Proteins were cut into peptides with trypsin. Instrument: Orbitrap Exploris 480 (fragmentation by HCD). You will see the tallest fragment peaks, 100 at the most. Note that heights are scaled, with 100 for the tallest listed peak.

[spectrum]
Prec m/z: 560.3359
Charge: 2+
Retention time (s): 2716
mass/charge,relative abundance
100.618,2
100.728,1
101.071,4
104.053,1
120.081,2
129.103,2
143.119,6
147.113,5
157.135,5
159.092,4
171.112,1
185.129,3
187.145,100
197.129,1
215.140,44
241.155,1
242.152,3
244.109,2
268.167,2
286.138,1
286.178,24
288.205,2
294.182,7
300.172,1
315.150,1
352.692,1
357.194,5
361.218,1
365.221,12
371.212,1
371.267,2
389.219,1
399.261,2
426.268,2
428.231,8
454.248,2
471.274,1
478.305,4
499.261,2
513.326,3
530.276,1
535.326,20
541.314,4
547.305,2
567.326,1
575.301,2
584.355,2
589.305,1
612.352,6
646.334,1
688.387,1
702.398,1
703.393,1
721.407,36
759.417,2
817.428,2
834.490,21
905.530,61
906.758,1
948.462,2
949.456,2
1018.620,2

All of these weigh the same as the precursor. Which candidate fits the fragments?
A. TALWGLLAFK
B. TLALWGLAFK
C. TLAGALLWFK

Answer: B
Ion types: b and y; matched: 7 for A, 13 for B and 7 for C.

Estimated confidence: confident
Marked peaks: 120.081 F immonium, 129.103 y1-H2O+, 143.119 int(GL-CO), 147.113 y1+, 157.135 int(LA-CO), 159.092 W immonium, 171.112 int(GL), 185.129 int(LA), 187.145 a2+, 197.129 b2-H2O+, 215.140 b2+, 242.152 int(GLA), 244.109 int(WG), 268.167 y5++, 286.178 b3+, 294.182 y2+, 300.172 int(LW), 352.692 y6-NH3++, 357.194 int(LWG), 365.221 y3+, 371.212 int(ALW), 371.267 a4+, 389.219 int(GLAF), 399.261 b4+, 428.231 int(ALWG), 478.305 y4+, 535.326 y5+, 721.407 y6+, 834.490 y7+, 905.530 y8+, 1018.620 y9+